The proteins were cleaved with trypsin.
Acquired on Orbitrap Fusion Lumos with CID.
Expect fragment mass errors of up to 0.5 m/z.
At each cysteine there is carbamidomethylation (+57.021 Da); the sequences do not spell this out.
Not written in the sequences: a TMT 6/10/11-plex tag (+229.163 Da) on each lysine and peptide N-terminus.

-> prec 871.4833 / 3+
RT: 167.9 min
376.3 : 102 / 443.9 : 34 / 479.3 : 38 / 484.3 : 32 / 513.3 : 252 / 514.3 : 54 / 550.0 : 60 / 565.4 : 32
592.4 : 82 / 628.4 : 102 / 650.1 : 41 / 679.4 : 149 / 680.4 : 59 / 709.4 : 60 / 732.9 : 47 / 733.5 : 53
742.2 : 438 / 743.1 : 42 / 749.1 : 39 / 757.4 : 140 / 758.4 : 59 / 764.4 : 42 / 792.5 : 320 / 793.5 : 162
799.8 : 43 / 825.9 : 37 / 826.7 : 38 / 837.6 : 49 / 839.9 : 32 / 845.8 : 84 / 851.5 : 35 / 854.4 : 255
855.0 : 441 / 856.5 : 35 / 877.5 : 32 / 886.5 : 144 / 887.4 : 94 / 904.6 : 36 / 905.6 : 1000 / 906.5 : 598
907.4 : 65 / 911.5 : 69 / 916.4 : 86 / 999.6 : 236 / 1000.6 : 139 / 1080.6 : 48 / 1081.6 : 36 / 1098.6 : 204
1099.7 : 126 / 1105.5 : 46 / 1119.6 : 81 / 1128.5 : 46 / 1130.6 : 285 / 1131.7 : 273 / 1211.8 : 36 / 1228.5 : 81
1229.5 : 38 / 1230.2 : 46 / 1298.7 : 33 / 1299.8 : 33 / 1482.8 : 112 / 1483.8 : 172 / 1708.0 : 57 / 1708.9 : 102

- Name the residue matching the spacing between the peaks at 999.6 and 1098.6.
  gap=99.0; residue=valine (V); residue mass=99.1

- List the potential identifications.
  - TSFNLLPQPSSIVLEEDHK (99%)

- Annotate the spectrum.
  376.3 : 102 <y1> / 443.9 : 34 <y5++> / 479.3 : 38 <?> / 484.3 : 32 <?> / 513.3 : 252 <y2> / 514.3 : 54 <y2 iso1> / 550.0 : 60 <y7++> / 565.4 : 32 <b3>
592.4 : 82 <?> / 628.4 : 102 <y3> / 650.1 : 41 <y9++> / 679.4 : 149 <b4> / 680.4 : 59 <b4 iso1> / 709.4 : 60 <?> / 732.9 : 47 <?> / 733.5 : 53 <?>
742.2 : 438 <y11++> / 743.1 : 42 <?> / 749.1 : 39 <b12-H2O++> / 757.4 : 140 <y4> / 758.4 : 59 <y4 iso1> / 764.4 : 42 <?> / 792.5 : 320 <b5> / 793.5 : 162 <b5 iso1>
799.8 : 43 <?> / 825.9 : 37 <?> / 826.7 : 38 <?> / 837.6 : 49 <?> / 839.9 : 32 <?> / 845.8 : 84 <?> / 851.5 : 35 <?> / 854.4 : 255 <y13++>
855.0 : 441 <?> / 856.5 : 35 <?> / 877.5 : 32 <a6> / 886.5 : 144 <y5> / 887.4 : 94 <y5 iso1> / 904.6 : 36 <?> / 905.6 : 1000 <b6> / 906.5 : 598 <b6 iso1>
907.4 : 65 <?> / 911.5 : 69 <?> / 916.4 : 86 <?> / 999.6 : 236 <y6> / 1000.6 : 139 <y6 iso1> / 1080.6 : 48 <y7-H2O> / 1081.6 : 36 <?> / 1098.6 : 204 <y7>
1099.7 : 126 <y7 iso1> / 1105.5 : 46 <?> / 1119.6 : 81 <?> / 1128.5 : 46 <?> / 1130.6 : 285 <b8> / 1131.7 : 273 <?> / 1211.8 : 36 <y8> / 1228.5 : 81 <?>
1229.5 : 38 <?> / 1230.2 : 46 <?> / 1298.7 : 33 <y9> / 1299.8 : 33 <y9 iso1> / 1482.8 : 112 <y11> / 1483.8 : 172 <?> / 1708.0 : 57 <y13> / 1708.9 : 102 <b14-H2O>

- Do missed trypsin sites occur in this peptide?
  None.

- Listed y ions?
  y1, y2, y3, y4, y5, y6, y7, y8, y9, y11 and y13.

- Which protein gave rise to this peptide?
  Zinc finger CCHC domain-containing protein 8 (ZCCHC8, Q6NZY4), residues 134 to 152.